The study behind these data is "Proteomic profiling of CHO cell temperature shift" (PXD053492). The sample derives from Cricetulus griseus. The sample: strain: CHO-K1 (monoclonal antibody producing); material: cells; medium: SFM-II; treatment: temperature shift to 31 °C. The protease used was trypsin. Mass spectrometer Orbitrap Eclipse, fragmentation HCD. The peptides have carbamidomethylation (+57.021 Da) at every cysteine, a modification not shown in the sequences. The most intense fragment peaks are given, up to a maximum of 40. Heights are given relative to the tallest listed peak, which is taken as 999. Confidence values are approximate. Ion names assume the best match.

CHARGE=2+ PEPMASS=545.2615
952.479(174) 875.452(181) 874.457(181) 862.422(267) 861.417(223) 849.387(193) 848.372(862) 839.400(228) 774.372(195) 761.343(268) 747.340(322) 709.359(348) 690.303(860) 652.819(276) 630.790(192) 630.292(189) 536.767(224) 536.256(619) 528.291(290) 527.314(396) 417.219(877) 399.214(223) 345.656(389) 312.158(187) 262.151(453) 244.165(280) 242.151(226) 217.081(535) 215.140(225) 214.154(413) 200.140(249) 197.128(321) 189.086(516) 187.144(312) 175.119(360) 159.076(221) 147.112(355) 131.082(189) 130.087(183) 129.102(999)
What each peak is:
- 175.119: y1
- 262.151: y2
- 690.303: y6
- 345.656: y6(2+)
- 761.343: y7
- 848.372: y8
- 242.151: b2
- 312.158: b3-NH3
- 214.154: a2
- 536.256: parent-H2O(2+)
Best candidate: QLSAPTDDSR 0.99
Elemental formula: C43H72N14O19; Monoisotopic mass: 1088.5098 Da; Precursor error: -1.3 ppm; Backbone bonds with an ion: 5 of 9; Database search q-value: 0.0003; From protein: Cysteine--tRNA ligase, cytoplasmic (Cars1, A0A8C2MNF9); Position in protein: 53-62; Species: Cricetulus griseus; Neutral mass: 1088.508 Da; Order not shown by the fragments: Q1-L2, P5-D8